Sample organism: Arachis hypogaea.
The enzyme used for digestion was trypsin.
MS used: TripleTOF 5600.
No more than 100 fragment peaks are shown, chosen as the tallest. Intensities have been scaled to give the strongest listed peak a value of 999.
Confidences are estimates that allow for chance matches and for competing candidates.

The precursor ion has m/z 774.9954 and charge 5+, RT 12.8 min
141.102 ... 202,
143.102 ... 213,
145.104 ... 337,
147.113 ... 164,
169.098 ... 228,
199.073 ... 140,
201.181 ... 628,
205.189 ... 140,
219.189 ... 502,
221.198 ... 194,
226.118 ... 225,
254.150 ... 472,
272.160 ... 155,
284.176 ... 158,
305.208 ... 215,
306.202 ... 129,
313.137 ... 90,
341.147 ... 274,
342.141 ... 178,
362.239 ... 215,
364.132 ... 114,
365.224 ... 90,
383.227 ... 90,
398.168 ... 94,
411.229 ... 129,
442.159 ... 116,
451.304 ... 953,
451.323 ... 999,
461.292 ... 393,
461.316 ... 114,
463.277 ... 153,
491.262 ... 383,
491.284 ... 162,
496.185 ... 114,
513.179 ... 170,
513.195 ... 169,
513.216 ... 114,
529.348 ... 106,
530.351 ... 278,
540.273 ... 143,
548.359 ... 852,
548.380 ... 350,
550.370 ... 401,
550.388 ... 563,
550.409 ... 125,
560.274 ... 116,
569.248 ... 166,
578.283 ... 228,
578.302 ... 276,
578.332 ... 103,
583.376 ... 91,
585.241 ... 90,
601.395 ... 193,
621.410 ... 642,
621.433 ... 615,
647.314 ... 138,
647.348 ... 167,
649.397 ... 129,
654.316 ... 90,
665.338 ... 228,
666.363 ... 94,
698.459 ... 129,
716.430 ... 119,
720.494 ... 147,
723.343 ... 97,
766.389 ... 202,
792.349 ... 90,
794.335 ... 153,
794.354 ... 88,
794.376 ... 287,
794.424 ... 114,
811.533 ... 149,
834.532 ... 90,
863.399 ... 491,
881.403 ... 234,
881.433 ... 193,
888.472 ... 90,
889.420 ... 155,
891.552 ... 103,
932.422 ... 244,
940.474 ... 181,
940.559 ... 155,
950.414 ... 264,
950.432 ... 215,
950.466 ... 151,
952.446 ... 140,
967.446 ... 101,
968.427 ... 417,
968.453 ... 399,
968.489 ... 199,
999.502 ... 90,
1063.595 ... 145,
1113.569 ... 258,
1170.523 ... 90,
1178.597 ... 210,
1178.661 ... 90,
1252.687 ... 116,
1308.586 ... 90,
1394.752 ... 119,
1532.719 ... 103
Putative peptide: [iTRAQ8plex]-GESSESSPQDGDAPK[iTRAQ8plex]PAIEEGGSSENVAVK[iTRAQ8plex] (fairly high)
Elemental formula: C141[13C]21H264N43[15N]3O62; Theoretical neutral mass: 3869.9535 Da; Error: -3.3 ppm; Bonds covered: 13 of 29; Protein match: Cytochrome b5 heme-binding domain-containing protein (Ahy_B05g074016, A0A444YXP0); Position in protein: 180-209
Peak assignments:
341.15  internal PQD
362.24  b(1)
398.17  internal PQDG
451.32  y(1)
463.28  a(2)
491.28  b(2)
513.20  internal PQDGD
550.39  y(2)
578.30  b(3)
601.40  internal APK[iTRAQ8plex]
621.43  y(3)
665.34  b(4)
716.43  internal DAPK[iTRAQ8plex]
720.49  y(4)
766.39  a(5)
794.38  b(5)
811.53  internal PK[iTRAQ8plex]PAI
834.53  y(5)
863.40  b(6)-H2O
881.40  b(6)
950.43  b(7)-H2O
968.45  b(7)
1308.59  b(10)
1394.75  y(22)-H2O^2